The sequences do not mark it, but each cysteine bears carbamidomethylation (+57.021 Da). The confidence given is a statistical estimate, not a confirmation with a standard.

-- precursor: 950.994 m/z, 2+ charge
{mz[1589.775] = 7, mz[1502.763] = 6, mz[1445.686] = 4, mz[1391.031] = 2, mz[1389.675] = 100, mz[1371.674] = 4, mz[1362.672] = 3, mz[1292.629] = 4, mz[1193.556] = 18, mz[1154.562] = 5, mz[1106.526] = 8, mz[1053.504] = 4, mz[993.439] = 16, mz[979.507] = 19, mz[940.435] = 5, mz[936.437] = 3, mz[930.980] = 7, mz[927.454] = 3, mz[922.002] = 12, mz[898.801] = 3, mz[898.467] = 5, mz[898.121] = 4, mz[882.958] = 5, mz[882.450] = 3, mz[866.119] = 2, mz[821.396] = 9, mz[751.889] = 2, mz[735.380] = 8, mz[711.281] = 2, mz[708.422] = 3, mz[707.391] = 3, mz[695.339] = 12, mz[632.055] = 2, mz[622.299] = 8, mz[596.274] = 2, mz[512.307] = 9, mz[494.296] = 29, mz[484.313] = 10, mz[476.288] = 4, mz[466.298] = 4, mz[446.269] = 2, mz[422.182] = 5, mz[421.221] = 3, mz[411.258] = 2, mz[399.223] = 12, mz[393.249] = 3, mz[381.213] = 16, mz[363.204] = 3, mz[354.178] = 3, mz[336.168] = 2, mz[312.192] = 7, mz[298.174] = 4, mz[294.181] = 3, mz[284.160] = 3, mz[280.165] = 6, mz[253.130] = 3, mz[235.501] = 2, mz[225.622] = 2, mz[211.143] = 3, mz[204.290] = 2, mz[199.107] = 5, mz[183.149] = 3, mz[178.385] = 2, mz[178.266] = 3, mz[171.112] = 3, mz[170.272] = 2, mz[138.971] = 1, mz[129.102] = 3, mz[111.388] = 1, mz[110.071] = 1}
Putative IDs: {"TPLSLPVSLGDQASISCR": "99%"}
Mods: only the fixed ones
Calculated mass: 1899.9724 Da
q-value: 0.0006
Assignments:
| m/z | ion |
|---|---|
| 1389.675 | y13 |
| 494.296 | b5-18 |
| 1193.556 | y11 |
| 381.213 | b4-18 |
| 993.439 | y9 |
| 399.223 | b4 |
| 695.339 | y13^2 |
| 484.313 | a5 |
| 512.307 | b5 |
| 821.396 | y7 |
| 1106.526 | y10 |
| 622.299 | y5 |
| 1589.775 | y15 |
| 312.192 | b3 |
| 1502.763 | y14 |
| 280.165 | internal PLS-18 |
| 422.182 | y3 |
| 199.107 | b2 |
| 1371.674 | y13-18 |
| 1292.629 | y12 |
| 298.174 | internal PLS |
| 284.160 | internal PVS |
| 171.112 | a2 |
| 211.143 | internal PL |
| 183.149 | internal PL-28 |
| 294.181 | b3-18 |
| 708.422 | b7 |
| 751.889 | y14^2 |
| 411.258 | internal PLSL |

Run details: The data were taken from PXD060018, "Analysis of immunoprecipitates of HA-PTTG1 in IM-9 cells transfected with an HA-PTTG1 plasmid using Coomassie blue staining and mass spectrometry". The sample comes from Homo sapiens. Recorded for this sample: strain: IM-9; material: cells; genotype: overexpression of HA-PTTG1; treatment: anti-HA immunoprecipitation (bait HA-PTTG1); extract: anti-HA agarose immunoprecipitate, SDS-PAGE gel bands. The digest was prepared with trypsin. Tandem mass spectra were obtained on LTQ Orbitrap by means of HCD fragmentation.